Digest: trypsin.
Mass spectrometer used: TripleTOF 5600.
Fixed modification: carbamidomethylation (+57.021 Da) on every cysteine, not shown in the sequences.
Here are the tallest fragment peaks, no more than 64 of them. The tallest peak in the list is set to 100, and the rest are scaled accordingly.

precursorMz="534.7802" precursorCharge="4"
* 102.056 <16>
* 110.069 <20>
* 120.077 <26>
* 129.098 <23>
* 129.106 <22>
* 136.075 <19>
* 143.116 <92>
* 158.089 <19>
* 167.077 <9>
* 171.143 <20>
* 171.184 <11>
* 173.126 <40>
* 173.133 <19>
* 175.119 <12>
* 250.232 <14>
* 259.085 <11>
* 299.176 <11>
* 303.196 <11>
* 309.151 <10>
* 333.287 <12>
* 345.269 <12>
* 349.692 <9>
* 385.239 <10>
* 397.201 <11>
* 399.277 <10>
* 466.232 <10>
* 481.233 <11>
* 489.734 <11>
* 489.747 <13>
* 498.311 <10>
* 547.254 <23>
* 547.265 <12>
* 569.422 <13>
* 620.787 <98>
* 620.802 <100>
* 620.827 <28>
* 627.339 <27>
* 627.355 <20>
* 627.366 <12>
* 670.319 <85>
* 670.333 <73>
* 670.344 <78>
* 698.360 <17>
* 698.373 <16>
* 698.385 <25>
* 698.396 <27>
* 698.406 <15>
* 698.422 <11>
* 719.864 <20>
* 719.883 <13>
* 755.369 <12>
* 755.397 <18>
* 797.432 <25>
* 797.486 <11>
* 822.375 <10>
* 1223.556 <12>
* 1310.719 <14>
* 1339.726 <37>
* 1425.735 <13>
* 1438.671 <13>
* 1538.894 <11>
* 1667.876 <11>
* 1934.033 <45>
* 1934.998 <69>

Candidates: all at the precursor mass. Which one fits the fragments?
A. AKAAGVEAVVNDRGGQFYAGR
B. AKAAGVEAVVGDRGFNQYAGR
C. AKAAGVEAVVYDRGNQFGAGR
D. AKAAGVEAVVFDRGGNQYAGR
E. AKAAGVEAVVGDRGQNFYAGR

Answer: D
How many b and y ions does each candidate match? 11 for A, 10 for B, 9 for C, 13 for D and 10 for E.

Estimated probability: 0.99
Marked peaks:
102.056,imm(E)
136.075,imm(Y)
175.119,y1
349.692,b8++
466.232,y4
481.233,y9-NH3++
489.747,y9++
498.311,b6
547.265,y10++
620.802,y11++
627.339,b7
670.333,y12++
698.385,b8
719.864,y13++
755.369,y14++
822.375,y8
1223.556,y11-NH3